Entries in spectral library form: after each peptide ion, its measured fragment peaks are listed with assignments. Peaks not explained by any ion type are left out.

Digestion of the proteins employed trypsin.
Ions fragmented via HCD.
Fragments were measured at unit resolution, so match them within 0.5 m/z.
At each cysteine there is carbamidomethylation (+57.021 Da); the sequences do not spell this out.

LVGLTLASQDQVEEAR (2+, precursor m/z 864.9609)
[175.10,9] y1
[185.14,33] a2
[213.09,17] b2
[246.13,17] y2
[253.07,4] b3-NH3
[270.13,37] b3
[355.21,10] a4
[357.19,4] y3-H2O
[375.06,9] y3
[383.22,4] b4
[466.21,11] b5-H2O
[484.22,5] b5
[504.20,11] y4
[603.23,6] y5
[713.34,4] y6-H2O
[714.20,6] y6-NH3
[731.38,37] y6
[732.36,7] y6 isotope
[829.26,4] y7-NH3
[846.35,24] y7
[847.34,8] y7 isotope
[957.37,6] y8-NH3
[974.41,21] y8
[975.45,6] y8 isotope
[1044.47,4] y9-NH3
[1061.45,80] y9
[1062.48,27] y9 isotope
[1114.47,7] y10-H2O
[1132.47,100] y10
[1133.42,35] y10 isotope
[1245.54,46] y11
[1246.55,20] y11 isotope
[1328.60,5] y12-H2O
[1346.57,63] y12
[1347.58,18] y12 isotope
[1516.69,22] y14
[1517.74,9] y14 isotope
Probability: 99%

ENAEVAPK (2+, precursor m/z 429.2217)
[129.10,19] y1-H2O
[147.10,12] y1
[226.12,18] b2-H2O or y2-H2O
[244.08,100] b2 or y2
[287.20,10] a3
[543.29,25] y5
Probability: 95%

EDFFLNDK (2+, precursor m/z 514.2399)
[101.93,6] a1
[119.98,100] immonium F
[129.08,22] y1-H2O
[147.11,11] y1
[217.03,5] a2
[226.97,6] b2-H2O
[244.08,3] y2-H2O
[245.05,10] b2
[262.02,21] y2
[358.07,2] y3-H2O
[359.05,11] y3-NH3
[374.02,6] b3-H2O
[376.11,26] y3
[377.06,3] y3 isotope
[392.02,2] b3
[489.20,25] y4
[490.13,3] y4 isotope
[636.24,16] y5
[783.32,7] y6
[784.22,3] y6 isotope
Probability: 99%

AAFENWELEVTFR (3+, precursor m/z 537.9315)
[143.02,23] b2
[158.99,54] immonium W
[175.00,20] y1
[305.03,21] y2-NH3
[322.11,20] y2
[423.09,67] y3
[424.00,25] y3 isotope
[424.64,29] b7++
[481.37,30] b8++
[521.98,100] y4
[651.35,89] y5
[652.25,21] y5 isotope
[764.34,80] y6
[765.38,50] y6 isotope
[893.32,45] y7
Probability: 99%